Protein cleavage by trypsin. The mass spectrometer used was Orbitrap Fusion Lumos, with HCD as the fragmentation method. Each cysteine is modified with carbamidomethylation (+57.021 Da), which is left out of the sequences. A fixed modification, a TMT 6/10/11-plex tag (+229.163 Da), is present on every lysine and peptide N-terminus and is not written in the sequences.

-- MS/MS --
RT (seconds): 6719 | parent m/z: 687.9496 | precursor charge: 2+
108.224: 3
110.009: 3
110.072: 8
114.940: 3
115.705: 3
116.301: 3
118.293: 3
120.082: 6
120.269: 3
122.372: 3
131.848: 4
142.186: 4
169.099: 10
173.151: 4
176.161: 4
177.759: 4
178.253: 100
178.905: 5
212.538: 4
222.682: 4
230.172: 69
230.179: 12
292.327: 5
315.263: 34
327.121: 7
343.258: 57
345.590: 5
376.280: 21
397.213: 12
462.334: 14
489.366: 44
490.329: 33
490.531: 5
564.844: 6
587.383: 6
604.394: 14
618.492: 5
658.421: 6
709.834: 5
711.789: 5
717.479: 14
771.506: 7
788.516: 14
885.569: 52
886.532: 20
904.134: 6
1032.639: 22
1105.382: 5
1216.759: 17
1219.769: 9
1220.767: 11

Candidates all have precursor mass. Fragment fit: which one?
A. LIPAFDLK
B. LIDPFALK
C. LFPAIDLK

The answer is C. Looking at matched b and y ions, we get 7 for A, 5 for B and 13 for C.

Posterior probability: 99%
Assigned peaks: 120.082 (F immonium) | 169.099 (internal PA) | 230.172 (cleaved tag) | 315.263 (a1) | 343.258 (b1) | 376.280 (y1) | 397.213 (internal PAID) | 462.334 (a2) | 489.366 (y2) | 490.329 (b2) | 587.383 (b3) | 604.394 (y3) | 658.421 (b4) | 717.479 (y4) | 771.506 (b5) | 788.516 (y5) | 885.569 (y6) | 886.532 (b6) | 1032.639 (y7)